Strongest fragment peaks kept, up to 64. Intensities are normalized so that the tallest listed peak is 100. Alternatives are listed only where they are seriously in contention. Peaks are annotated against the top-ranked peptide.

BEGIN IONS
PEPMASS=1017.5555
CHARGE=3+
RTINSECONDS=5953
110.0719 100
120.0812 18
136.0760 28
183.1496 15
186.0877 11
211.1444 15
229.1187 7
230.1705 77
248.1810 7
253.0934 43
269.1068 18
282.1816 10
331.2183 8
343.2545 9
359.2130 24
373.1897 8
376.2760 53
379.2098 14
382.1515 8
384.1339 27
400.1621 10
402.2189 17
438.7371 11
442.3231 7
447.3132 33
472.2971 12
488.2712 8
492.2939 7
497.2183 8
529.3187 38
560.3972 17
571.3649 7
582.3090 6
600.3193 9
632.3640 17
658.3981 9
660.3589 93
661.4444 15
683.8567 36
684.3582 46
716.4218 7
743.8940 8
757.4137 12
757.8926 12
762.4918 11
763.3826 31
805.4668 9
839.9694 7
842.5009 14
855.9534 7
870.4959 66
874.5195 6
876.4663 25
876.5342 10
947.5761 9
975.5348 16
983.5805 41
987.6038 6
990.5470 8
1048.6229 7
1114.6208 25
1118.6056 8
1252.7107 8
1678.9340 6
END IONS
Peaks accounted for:
mz,ion
376.2760,y1 +K(tmt)
447.3132,y2 +A
560.3972,y3 +L
661.4444,y4 +T
762.4918,y5 +T
876.5342,y6 +N
947.5761,y7 +A
1048.6229,y8 +T
1252.7107,y10 +GF
359.2130,b1 +(tmt)-E
472.2971,b2 +L
529.3187,b3 +G
660.3589,b4 +M
757.4137,b5 +P
870.4959,b6 +I
983.5805,b7 +I
1114.6208,b8 +M
683.8567,b10^2+ +HD
331.2183,a1
632.3640,a4
842.5009,a6
183.1496,internal PI-CO
186.0877,internal AN
211.1444,internal PI
253.0934,internal HD
269.1068,internal MH
384.1339,internal MHD
400.1621,internal HDF
497.2183,internal IMHD
110.0719,immonium H
120.0812,immonium F
230.1705,whole tag
684.3582,b10^2+ isotope
Proposed peptides:
  (tmt)-ELGMPIIMHDFLTAGFTANTTLAK(tmt) (confidence 99%)
Mods: a TMT 6/10/11-plex tag on the N-terminus and a TMT 6/10/11-plex tag on K24
Elemental formula: C133[13C]8H226N30[15N]2O38S2
Cleavages seen: 18 of 23
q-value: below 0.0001
Protein: Ribulose bisphosphate carboxylase large chain (cbbL, Q31NB3)
Looks chimeric with: (tmt)-IVESFGQQLALPLAVMHLQEQLK(tmt), 3+, precursor 1017.59. Ions: b2 442.3231, b3 571.3649, b4 658.3981, b5 805.4668, y5 874.5195, y6 987.6038, b7 990.5470, b8 1118.6056

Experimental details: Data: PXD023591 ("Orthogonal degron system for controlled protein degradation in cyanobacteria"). The sample comes from Synechococcus elongatus PCC 7942 = FACHB-805. Acetone precipitation, TFE-assisted reduction/alkylation, trypsin/LysC digestion, C18 StageTip cleanup, TMT labelling and pooling; nanoLC C18 125-min gradient on Q Exactive HF-X, top-15 HCD DDA. Conditions of this sample: strain: PCC 7942; method: TMT labelling, nanoLC-MS/MS Q Exactive HF-X, HCD DDA; mixed conditions: uninduced, 2 h induced, 4 h induced degron system (3 replicates each). Proteins were proteolysed with trypsin.